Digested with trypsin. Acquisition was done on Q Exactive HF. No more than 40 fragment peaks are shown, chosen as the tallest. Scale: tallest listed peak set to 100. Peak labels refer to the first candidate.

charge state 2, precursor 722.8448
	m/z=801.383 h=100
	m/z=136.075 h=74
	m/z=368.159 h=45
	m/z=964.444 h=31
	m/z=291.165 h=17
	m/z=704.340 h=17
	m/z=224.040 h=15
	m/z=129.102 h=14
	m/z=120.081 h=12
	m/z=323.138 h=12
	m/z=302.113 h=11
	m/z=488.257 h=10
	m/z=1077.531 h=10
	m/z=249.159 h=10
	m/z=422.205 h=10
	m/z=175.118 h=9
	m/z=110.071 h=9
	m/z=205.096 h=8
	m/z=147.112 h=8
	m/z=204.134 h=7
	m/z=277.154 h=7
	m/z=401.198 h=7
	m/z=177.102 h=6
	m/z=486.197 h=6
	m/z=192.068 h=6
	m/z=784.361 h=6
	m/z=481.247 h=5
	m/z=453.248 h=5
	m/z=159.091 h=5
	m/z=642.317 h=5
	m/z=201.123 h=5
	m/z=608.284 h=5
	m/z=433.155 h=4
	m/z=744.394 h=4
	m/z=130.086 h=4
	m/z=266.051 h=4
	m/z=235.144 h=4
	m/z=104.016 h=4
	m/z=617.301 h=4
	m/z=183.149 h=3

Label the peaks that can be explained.
F immonium	120.081
Y immonium	136.075
y1	175.118
a2	177.102
b2	205.096
int. YL-28	249.159
int. YL	277.154
b3	368.159
y7^2	401.198
a4	453.248
b4	481.247
y4	488.257
y5	617.301
y6	704.340
y7-17	784.361
y7	801.383
y8	964.444
y9	1077.531

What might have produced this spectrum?
GFYLYPSEGQQR (prob. 99%)